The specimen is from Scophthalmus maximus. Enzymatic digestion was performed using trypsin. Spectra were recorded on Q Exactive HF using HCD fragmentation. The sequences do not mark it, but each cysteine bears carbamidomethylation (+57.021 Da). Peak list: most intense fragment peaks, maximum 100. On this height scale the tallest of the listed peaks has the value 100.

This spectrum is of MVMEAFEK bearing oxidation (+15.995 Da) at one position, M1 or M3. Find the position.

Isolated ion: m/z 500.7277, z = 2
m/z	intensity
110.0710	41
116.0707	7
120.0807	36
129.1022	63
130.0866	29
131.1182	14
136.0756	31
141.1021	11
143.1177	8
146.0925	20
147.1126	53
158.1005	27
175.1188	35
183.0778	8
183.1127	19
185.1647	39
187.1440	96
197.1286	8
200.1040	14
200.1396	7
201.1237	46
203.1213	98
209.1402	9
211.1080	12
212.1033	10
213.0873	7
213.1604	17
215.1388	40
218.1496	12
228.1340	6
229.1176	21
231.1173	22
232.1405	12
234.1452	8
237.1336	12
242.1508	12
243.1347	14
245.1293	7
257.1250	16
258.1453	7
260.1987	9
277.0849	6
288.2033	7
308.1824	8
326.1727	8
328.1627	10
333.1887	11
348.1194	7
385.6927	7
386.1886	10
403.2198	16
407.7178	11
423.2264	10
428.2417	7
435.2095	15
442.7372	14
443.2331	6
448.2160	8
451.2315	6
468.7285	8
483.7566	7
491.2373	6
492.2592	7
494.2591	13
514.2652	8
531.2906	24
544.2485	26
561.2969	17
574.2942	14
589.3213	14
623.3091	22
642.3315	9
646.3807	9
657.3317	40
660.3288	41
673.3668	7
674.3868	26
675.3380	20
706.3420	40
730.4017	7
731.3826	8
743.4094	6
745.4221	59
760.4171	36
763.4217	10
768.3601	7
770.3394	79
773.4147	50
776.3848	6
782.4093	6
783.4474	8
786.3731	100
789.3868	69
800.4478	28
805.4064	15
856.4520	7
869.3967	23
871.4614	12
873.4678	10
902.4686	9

Judged by b2 at 231.1173, y6 at 770.3394 and y7 at 869.3967, the fit is to M3 and not to M1. The modification is on M3: MVM(ox)EAFEK.

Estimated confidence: very high, 99%
Interpreted peaks:
ion	m/z
F immonium	120.0807
y1-H2O	129.1022
y1-NH3	130.0866
y1	147.1126
a2	203.1213
b2	231.1173
y2-H2O	258.1453
y3	423.2264
y7²⁺	435.2095
parent-CH4SO²⁺	468.7285
y4	494.2591
y5	623.3091
y6-CH4SO	706.3420
y6	770.3394
y7-CH4SO	805.4064
y7	869.3967